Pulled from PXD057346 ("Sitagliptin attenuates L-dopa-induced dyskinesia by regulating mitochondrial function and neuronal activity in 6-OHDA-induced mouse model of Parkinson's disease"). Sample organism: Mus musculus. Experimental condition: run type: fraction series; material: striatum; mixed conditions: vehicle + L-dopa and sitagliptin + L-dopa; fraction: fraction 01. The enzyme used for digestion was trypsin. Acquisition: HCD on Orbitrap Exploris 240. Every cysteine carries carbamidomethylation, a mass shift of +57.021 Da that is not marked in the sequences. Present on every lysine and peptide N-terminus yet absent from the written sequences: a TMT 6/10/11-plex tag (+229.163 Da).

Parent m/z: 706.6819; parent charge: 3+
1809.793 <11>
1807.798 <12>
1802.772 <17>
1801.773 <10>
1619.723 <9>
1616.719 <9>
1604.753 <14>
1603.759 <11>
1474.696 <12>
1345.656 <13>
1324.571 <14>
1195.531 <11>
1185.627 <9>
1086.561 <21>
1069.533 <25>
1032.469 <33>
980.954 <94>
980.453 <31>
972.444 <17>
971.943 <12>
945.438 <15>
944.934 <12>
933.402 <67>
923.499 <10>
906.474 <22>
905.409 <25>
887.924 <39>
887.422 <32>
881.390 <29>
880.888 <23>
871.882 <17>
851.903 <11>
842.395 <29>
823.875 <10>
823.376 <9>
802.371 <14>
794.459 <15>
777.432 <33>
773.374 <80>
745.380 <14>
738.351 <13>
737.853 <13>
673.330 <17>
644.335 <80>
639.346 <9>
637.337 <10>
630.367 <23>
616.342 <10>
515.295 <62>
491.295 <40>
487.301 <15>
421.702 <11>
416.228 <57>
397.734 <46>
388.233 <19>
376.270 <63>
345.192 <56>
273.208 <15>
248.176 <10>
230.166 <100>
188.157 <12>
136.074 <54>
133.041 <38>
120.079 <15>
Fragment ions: 376.270 y1 +K; 491.295 y2 +D; 794.459 y4 +FR; 397.734 y4(2+); 923.499 y5 +E; 1086.561 y6 +Y; 1185.627 y7 +V; 1345.656 y8 +C; 673.330 y8(2+); 1474.696 y9 +E; 737.853 y9(2+); 802.371 y10(2+) +E; 851.903 y11(2+) +V; 887.422 y12(2+) +A; 345.192 b1 +N(deam); 416.228 b2 +A; 515.295 b3 +V; 644.335 b4 +E; 773.374 b5 +E; 933.402 b6 +C; 1032.469 b7 +V; 1195.531 b8 +Y; 1324.571 b9 +E; 871.882 b12(2+) +FRD; 630.367 y3-NH3; 777.432 y4-NH3; 906.474 y5-NH3; 1069.533 y6-NH3; 388.233 a2; 487.301 a3; 616.342 a4; 745.380 a5; 905.409 a6; 120.079 immonium F; 133.041 immonium C(cam); 136.074 immonium Y; 230.166 intact tag; 738.351 y9(2+) isotope; 887.924 y12(2+) isotope
Rank 1: N(deam)AVEECVYEFRDK
Conf.: 99%
Close rivals: none found
PTMs: deamidation on N1; Bond coverage: 11 of 12; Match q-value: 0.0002; Organism: Mus musculus; Measured neutral mass: 2117.024 Da